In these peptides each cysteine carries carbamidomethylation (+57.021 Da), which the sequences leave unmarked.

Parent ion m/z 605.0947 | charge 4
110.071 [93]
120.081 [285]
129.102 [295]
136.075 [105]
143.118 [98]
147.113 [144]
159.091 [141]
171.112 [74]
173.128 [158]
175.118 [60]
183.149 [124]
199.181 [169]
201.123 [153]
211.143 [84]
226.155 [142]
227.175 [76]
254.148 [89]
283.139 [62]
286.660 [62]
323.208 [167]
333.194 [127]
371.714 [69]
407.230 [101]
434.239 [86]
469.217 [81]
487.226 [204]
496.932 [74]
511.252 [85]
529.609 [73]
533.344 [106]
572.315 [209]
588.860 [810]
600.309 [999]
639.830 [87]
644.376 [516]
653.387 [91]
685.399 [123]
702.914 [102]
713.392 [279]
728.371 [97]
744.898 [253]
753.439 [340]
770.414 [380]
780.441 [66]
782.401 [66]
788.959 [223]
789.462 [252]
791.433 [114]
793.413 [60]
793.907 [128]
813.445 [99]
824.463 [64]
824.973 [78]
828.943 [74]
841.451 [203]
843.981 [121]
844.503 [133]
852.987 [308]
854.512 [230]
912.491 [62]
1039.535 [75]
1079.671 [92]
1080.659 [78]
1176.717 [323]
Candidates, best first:
1. NRESLLGAATVEPPKPIPLTWK [0.99]
Molecular formula: C111H181N29O31
Calculated mass: 2416.3478 Da
Share of listed intensity explained: 76%
Cleavages seen: 15 of 21
Precursor neutral mass: 2416.350 Da
Peak identities: [(129.102, "y1-H2O"), (143.118, "LG-CO internal"), (147.113, "y1"), (159.091, "Imm-W"), (171.112, "LG internal"), (173.128, "SL-CO internal"), (183.149, "PI-CO internal"), (199.181, "LL-CO internal"), (201.123, "SL internal"), (211.143, "PI internal"), (226.155, "PK internal"), (227.175, "LL internal"), (323.208, "PPK internal"), (333.194, "y2"), (434.239, "y3"), (469.217, "b4-H2O"), (487.226, "b4"), (533.344, "PPKPI internal"), (572.315, "a5"), (588.860, "y10^2+"), (600.309, "b5"), (644.376, "y5"), (653.387, "y11^2+"), (685.399, "a6"), (702.914, "y12^2+"), (713.392, "b6"), (753.439, "y13^2+"), (770.414, "b7"), (780.441, "y14-NH3^2+"), (788.959, "y14^2+"), (789.462, "y14^2+ 13C"), (841.451, "b8"), (843.981, "y16-H2O^2+"), (852.987, "y16^2+"), (854.512, "y7"), (912.491, "b9"), (1079.671, "y9"), (1176.717, "y10")]

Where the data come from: Recorded for this sample: run type: standard. For these spectra the fragmentation method was HCD. The peptides are synthetic standards.